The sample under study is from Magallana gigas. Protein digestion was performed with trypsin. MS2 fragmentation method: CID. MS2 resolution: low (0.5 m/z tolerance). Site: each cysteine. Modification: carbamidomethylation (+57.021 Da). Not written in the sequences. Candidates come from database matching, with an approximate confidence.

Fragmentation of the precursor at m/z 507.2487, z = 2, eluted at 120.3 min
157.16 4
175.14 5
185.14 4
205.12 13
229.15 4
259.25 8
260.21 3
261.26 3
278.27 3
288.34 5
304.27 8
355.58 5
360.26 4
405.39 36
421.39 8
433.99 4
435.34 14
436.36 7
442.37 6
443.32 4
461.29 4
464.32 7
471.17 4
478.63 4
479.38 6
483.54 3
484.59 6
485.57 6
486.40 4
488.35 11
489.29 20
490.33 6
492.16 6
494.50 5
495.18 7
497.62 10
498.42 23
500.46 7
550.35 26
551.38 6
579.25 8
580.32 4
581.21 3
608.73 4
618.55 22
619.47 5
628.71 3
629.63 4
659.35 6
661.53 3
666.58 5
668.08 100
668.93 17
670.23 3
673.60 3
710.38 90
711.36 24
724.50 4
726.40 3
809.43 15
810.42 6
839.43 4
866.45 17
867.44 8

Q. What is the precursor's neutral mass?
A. The neutral mass is 1012.483 Da, from (m/z − 1.00728) × 2.

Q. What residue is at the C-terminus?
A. R (arginine).

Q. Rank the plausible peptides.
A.
* FGVCDFLR (near certain, 99%)

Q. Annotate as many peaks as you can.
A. 157.16 y1-H2O, 175.14 y1, 205.12 b2, 288.34 y2, 304.27 b3, 405.39 y6^2, 435.34 y3, 464.32 b4, 498.42 precursor-H2O^2, 550.35 y4, 551.38 y4 isotope, 579.25 b5, 580.32 b5 isotope, 710.38 y5, 711.36 y5 isotope, 726.40 b6, 809.43 y6, 810.42 y6 isotope, 839.43 b7, 866.45 y7, 867.44 y7 isotope

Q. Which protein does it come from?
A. Phosphodiesterase (A0A8W8I9G5), residues 521 to 528; it is shared, with other genes numbering 2.

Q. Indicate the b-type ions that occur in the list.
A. b2, b3, b4, b5, b6 and b7.

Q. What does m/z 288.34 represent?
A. You are looking at y2 at m/z 288.34, which corresponds to the last 2 residues (LR), charge 1+.

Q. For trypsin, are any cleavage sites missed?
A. It has none.